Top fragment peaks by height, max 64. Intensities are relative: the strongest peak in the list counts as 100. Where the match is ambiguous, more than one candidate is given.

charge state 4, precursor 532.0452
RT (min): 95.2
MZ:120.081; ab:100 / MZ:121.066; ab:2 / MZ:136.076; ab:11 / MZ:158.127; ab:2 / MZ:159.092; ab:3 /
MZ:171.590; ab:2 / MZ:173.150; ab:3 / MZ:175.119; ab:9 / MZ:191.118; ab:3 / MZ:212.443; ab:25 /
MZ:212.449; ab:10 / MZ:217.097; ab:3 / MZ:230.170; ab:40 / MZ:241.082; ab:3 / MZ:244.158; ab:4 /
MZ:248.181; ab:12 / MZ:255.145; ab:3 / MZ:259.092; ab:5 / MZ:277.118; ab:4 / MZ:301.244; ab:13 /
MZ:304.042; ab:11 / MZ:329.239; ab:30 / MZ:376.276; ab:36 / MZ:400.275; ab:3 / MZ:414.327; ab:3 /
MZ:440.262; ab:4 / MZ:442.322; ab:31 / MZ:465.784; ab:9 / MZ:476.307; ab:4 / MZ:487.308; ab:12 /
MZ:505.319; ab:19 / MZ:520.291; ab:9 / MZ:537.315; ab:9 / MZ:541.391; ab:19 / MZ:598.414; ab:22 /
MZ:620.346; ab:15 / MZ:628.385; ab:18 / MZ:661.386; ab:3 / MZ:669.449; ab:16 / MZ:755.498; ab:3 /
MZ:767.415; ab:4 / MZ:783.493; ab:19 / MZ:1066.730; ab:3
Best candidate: [TMT6plex]-VLVGANFEEVAFDEK[TMT6plex]
ID confidence: 99%
Elemental formula: C92[13C]8H155N19[15N]2O29
Error: +0.4 ppm
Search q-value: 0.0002
Protein match: Protein disulfide-isomerase (P4hb, P09103)
Organism: Mus musculus
Neutral mass: 2124.152 Da
Identified fragments: 376.28 is y1; 505.32 is y2; 620.35 is y3; 767.42 is y4; 329.24 is b1; 442.32 is b2; 541.39 is b3; 598.41 is b4; 669.45 is b5; 783.49 is b6; 487.31 is y2-H2O; 244.16 is y2-H2O^2; 301.24 is a1; 414.33 is a2; 755.50 is a6; 241.08 is int EE-H2O; 259.09 is int EE; 277.12 is int FE; 120.08 is immonium F; 230.17 is whole tag

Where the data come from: The sample was obtained from Mus musculus. Liver lysed in urea/CHAPS buffer, desalted, TMT-10-plex labelled; nano-UPLC (C18, 150 min gradient) on Q Exactive HF; search against mouse UniProt in ProteomeDiscoverer 2.2. The sample: material: liver. Protease used: trypsin. Acquired on Q Exactive HF.